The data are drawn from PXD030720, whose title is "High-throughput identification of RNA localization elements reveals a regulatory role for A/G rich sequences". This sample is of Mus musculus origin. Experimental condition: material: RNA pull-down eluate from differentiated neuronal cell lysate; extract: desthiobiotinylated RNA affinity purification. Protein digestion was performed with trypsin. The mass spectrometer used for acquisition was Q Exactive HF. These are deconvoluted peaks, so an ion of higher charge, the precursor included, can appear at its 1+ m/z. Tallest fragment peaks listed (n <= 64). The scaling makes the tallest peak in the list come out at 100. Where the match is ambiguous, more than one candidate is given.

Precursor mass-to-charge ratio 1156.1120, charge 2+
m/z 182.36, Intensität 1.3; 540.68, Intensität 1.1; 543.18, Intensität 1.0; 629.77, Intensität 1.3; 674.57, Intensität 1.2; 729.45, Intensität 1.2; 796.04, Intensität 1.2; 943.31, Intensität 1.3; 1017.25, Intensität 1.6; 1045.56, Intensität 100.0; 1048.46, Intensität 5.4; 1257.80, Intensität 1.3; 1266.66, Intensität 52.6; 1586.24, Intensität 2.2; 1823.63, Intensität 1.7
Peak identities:
mz,ion
1045.56,y_9+
1266.66,b_11+
Plausible peptides:
  EREPVELARSVAGILEHMFK (prob. 55%)
  none of these (prob. 45%)
Precursor neutral mass: 2310.209 Da